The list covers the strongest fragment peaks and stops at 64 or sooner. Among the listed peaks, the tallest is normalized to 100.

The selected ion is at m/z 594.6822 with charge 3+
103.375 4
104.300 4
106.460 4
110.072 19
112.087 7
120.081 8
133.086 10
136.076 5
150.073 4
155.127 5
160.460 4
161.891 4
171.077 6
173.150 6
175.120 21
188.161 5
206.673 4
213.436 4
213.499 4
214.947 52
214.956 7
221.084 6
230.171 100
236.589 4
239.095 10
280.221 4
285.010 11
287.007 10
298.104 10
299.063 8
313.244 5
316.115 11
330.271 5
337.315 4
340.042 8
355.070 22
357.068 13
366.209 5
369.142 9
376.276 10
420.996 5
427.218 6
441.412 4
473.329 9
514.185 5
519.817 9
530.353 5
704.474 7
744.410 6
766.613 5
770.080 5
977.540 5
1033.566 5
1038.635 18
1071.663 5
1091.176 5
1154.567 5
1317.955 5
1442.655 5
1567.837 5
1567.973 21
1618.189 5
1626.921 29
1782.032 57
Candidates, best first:
1. [+42.0106]-GDTAK[+229.1629]PYFVK[+229.1629]R (0.90)
Mods: acetylation on the N-terminus, a TMT 6/10/11-plex tag on K5 and a TMT 6/10/11-plex tag on K10
Calculated mass: 1781.0241 Da
Precursor error: +0.3 ppm
Matched intensity: 41%
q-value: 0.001
Organism: Homo sapiens
Precursor neutral mass: 1781.025 Da
Marked peaks: {"y1": 175.120, "y6": 1038.635, "y6^2+": 519.817, "y9": 1567.973, "b3": 316.115, "b5": 744.410, "b3-H2O": 298.104, "b4-H2O": 369.142, "precursor": 1782.032, "immonium R-NH3": 112.087, "immonium F": 120.081, "immonium Y": 136.076, "intact tag": 230.171}

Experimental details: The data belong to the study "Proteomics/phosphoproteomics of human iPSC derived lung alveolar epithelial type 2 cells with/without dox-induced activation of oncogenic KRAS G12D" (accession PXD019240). The origin of the sample is Homo sapiens. Digestion of the proteins employed trypsin. Source instrument: Q Exactive HF-X. Where isotope peaks gave a fragment's charge, it was converted to its singly charged m/z.